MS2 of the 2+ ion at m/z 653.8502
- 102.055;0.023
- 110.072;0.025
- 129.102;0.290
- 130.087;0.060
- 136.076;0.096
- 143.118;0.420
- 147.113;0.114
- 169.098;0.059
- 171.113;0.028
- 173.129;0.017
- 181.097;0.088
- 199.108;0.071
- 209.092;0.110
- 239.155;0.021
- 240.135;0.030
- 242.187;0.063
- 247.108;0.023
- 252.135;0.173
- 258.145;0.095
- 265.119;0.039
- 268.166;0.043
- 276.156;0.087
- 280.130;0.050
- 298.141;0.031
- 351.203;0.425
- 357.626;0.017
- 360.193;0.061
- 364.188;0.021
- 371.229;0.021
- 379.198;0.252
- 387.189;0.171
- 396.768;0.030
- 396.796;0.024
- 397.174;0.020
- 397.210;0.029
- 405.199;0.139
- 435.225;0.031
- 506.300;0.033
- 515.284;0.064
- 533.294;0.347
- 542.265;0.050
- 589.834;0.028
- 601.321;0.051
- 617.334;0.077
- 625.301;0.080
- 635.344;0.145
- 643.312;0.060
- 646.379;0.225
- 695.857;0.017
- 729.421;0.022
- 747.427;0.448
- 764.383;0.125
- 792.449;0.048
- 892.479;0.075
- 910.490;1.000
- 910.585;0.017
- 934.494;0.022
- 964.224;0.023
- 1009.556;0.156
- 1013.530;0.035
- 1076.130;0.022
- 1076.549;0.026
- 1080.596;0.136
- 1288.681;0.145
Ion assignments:
y7	910.490
y6	747.427
int. AV-CO	143.118
y4	533.294
y1-H2O	129.102
b4-H2O	379.198
y5	646.379
y3-H2O	387.189
y8	1009.556
y3	405.199
y9	1080.596
y1	147.113
b2-H2O	209.092
imm(Y)	136.076
y2-H2O	258.145
y2	276.156
y7-H2O	892.479
a2	199.108
y4-H2O	515.284
int. IK	242.187
b6-H2O	643.312
y1-NH3	130.087
int. PA	169.098
b3-H2O	280.130
b5-H2O	542.265
int. PAV	268.166
int. YT	265.119
b9-H2O	1013.530
int. YTIK	506.300
int. AVYT	435.225
b3	298.141
b4	397.210
int. AV	171.113
a1	102.055
int. YT-H2O	247.108
y6-H2O	729.421
int. IKE	371.229
int. VYT	364.188
Interpretation: EPAVYTIKEEK
Match probability: 99%
Chemical formula: C59H95N13O20; Precursor error: +3.2 ppm; Matched intensity: 74%; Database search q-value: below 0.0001; Source protein: Helix-turn-helix domain-containing protein (FUT82_16235, A0A0B7H1F1); Residues: 145-155; Precursor neutral mass: 1305.686 Da

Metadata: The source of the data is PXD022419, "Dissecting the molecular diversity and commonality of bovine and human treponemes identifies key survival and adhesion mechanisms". Experimental condition: organism: Treponema phagedenis; material: cell pellet. The protease here was trypsin. The mass spectrometer used for acquisition was Q Exactive.